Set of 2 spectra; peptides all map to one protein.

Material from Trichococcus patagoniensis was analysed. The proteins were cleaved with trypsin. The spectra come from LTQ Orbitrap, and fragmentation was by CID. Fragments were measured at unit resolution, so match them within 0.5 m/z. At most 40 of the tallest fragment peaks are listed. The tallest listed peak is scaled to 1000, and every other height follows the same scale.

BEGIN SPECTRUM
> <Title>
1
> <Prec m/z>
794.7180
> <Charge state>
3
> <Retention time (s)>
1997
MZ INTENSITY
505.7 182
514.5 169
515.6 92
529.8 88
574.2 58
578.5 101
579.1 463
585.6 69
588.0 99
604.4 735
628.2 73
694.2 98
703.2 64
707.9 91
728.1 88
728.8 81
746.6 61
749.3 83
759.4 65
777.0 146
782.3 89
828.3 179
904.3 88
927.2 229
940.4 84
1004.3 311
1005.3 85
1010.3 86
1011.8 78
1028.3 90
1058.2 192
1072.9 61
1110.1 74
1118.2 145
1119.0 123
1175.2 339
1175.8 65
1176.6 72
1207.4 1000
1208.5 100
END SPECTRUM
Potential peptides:
#1 AGEEKDVVVTFPEDYQAEDLK: 99%
Labelled peaks:
  505.7 b_10-H2O^2+
  514.5 b_10^2+
  579.1 b_11-H2O^2+
  588.0 b_11^2+
  604.4 y_10^2+
  703.2 y_6
  728.1 y_12^2+
  828.3 b_8
  904.3 b_16^2+
  927.2 b_9
  940.4 b_17^2+
  1004.3 b_18^2+
  1010.3 b_10-H2O
  1028.3 b_10
  1175.2 b_11
  1207.4 y_10
  1208.5 y_10 isotope

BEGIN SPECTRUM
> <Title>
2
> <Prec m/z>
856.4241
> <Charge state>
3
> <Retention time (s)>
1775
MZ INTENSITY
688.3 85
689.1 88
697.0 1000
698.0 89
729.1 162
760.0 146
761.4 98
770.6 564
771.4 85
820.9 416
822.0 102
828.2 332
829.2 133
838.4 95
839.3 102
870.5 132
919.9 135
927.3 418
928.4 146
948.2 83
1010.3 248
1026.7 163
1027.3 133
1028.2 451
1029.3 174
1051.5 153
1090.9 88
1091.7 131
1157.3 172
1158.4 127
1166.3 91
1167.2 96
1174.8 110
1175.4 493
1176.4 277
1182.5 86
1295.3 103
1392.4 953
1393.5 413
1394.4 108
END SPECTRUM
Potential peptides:
#1 AGEEKDVVVTFPEDYQAEDLKGK: 99%
Labelled peaks:
  689.1 y_6
  697.0 y_12^2+
  729.1 b_7
  770.6 y_13^2+ or y_20^3+
  820.9 y_14^2+
  828.2 b_8
  829.2 b_8 isotope
  870.5 y_15^2+
  919.9 y_16^2+
  927.3 b_9
  928.4 b_9 isotope
  1010.3 b_10-H2O
  1026.7 y_18^2+
  1028.2 b_10
  1029.3 b_10 isotope
  1051.5 y_9
  1090.9 y_19^2+
  1166.3 y_10
  1175.4 b_11
  1176.4 b_11 isotope
  1182.5 b_21^2+
  1295.3 y_11
  1392.4 y_12
  1393.5 y_12 isotope

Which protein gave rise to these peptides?
Trigger factor (tig, A0A2T5ILQ5).

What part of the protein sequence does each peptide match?
AGEEKDVVVTFPEDYQAEDLK (208-228), AGEEKDVVVTFPEDYQAEDLKGK (208-230).

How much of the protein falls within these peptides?
5%, that is 23 of 426 residues.